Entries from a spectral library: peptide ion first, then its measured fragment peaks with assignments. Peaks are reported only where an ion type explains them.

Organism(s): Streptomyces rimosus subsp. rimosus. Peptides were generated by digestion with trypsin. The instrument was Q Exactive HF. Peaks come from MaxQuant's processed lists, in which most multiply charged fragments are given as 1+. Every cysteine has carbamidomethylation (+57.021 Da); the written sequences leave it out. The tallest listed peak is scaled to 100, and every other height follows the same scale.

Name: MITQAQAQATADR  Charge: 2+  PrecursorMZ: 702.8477
101.072  16 [Q immonium]
104.053  10 [M immonium]
175.119  29 [y1]
187.144  8 [IT-CO internal]
200.103  5 [QA internal]
212.103  4 [TQ-H2O internal]
215.140  13 [IT internal]
217.137  72 [a2]
230.114  30 [TQ internal]
245.132  28 [b2]
301.151  13 [TQA internal]
325.188  4 [ITQ-H2O internal]
328.165  6 [QAQ internal]
343.198  100 [ITQ internal]
346.180  8 [b3]
361.185  7 [y3]
462.232  11 [y4]
533.269  17 [y5]
545.276  5 [b5]
644.305  4 [y6-NH3]
661.327  22 [y6]
732.364  49 [y7]
843.397  7 [y8-NH3]
860.424  50 [y8]
914.429  4 [y9-NH3]
931.461  76 [y9]
1041.508  7 [y10-H2O]
1042.497  6 [y10-NH3]
1059.520  25 [y10]
1143.541  6 [y11-NH3]
1160.568  51 [y11]
Chance of being right: 99%

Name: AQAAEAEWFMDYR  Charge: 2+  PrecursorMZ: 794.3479
120.081  26 [F immonium]
136.076  44 [Y immonium]
143.082  10 [AA internal]
159.091  9 [W immonium]
175.120  32 [y1]
183.077  33 [b2-NH3]
200.104  86 [b2]
201.086  17 [AE internal]
254.115  9 [b3-NH3]
271.141  48 [b3]
272.123  12 [AAE internal]
338.183  100 [y2]
342.178  10 [b4]
343.162  8 [AAEA internal]
436.181  7 [y3-NH3]
453.210  12 [y3]
584.247  8 [y4]
731.318  25 [y5]
917.399  52 [y6]
1046.434  35 [y7]
1117.479  65 [y8]
1246.523  44 [y9]
1317.563  45 [y10]
1388.596  81 [y11]
Chance of being right: 99%

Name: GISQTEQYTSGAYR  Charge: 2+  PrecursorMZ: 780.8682
136.075  2 [Y immonium]
143.118  51 [a2]
171.113  32 [b2]
175.120  14 [y1]
198.088  4 [SQ-H2O internal]
212.104  4 [QT-H2O internal]
213.087  4 [TE-H2O internal]
216.099  36 [SQ internal]
230.114  4 [QT internal]
231.098  5 [TE internal]
240.135  5 [b3-H2O]
258.145  9 [b3]
299.136  7 [SQT-H2O internal]
317.147  10 [SQT internal]
321.158  3 [y2-NH3]
338.183  10 [y2]
341.147  3 [QTE-H2O internal]
359.156  6 [QTE internal]
368.195  4 [b4-H2O]
409.222  4 [y3]
446.188  2 [SQTE internal]
466.243  18 [y4]
487.255  3 [b5]
553.275  34 [y5]
598.285  2 [b6-H2O]
636.312  2 [y6-H2O]
654.322  59 [y6]
686.810  4 [y12-H2O++]
799.376  2 [y7-H2O]
817.385  74 [y7]
927.432  8 [y8-H2O]
928.419  13 [y8-NH3]
945.444  72 [y8]
1056.473  11 [y9-H2O]
1074.487  71 [y9]
1157.517  14 [y10-H2O]
1175.536  100 [y10]
1285.582  17 [y11-H2O]
1303.598  11 [y11]
1372.622  2 [y12-H2O]
1373.611  3 [y12-NH3]
1390.624  25 [y12]
Chance of being right: 99%